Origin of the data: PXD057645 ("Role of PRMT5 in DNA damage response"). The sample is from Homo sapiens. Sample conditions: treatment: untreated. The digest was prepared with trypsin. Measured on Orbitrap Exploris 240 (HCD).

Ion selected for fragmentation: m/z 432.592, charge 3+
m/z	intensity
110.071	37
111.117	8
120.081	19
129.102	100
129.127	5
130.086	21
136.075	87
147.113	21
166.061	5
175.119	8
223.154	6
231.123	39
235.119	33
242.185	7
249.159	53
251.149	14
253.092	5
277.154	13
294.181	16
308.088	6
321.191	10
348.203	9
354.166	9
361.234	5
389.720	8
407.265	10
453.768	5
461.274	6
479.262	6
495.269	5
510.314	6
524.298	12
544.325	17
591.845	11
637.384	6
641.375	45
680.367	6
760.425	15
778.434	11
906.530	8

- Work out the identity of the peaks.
  imm(H) at 110.071, imm(F) at 120.081, y1-H2O at 129.102, y1-NH3 at 130.086, imm(Y) at 136.075, y1 at 147.113, internal-HL-CO at 223.154, internal-HP at 235.119, internal-IK at 242.185, a2 at 249.159, internal-HL at 251.149, b2 at 277.154, y2 at 294.181, y5++ at 321.191, internal-PHL at 348.203, y6++ at 389.720, y3 at 407.265, y7++ at 453.768, internal-PHLF at 495.269, y8++ at 510.314, y4 at 544.325, y9++ at 591.845, b5-H2O at 637.384, y5 at 641.375, y6 at 778.434, y7 at 906.530

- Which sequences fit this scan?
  {"IYIKHPHLFK": "very high"}